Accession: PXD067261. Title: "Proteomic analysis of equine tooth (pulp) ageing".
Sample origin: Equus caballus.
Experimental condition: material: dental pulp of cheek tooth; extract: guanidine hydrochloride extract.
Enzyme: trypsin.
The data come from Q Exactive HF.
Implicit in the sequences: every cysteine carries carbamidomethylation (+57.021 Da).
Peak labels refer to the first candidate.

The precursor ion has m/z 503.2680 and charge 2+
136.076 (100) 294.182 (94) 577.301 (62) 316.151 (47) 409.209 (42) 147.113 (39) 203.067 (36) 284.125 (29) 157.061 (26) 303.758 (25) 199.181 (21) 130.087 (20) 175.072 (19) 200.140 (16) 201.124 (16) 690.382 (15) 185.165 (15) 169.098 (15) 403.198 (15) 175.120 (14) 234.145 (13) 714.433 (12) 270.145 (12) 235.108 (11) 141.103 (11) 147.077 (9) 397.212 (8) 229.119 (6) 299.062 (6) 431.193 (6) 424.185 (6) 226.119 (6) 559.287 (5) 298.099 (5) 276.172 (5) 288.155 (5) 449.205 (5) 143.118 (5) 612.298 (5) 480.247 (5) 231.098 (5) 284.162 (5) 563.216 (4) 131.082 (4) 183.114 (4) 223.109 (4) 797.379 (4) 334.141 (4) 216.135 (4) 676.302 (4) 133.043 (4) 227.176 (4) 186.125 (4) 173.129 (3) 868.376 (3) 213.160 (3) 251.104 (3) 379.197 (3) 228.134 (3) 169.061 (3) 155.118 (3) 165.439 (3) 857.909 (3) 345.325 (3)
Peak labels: y2 294.182; y5 577.301; b3 316.151; y3 409.209; y1 147.113; b2 203.067; internal-PAD 284.125; internal-LL-CO 199.181; y1-NH3 130.087; a2 175.072; internal-DL-CO 201.124; y6 690.382; internal-PA 169.098; internal-PA-CO 141.103; internal-LPAD 397.212; internal-DL 229.119; internal-PADF 431.193; y5-H2O 559.287; y2-H2O 276.172; a3 288.155; y4 480.247; internal-ADF 334.141; internal-LL 227.176
Hits:
- SDLLPADFK (very high)
Calculated mass: 1004.5179 Da
Error: +3.6 ppm
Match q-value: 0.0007
Cleavage: one end was not made by the enzyme
Residues whose order the peaks leave open: S1-D2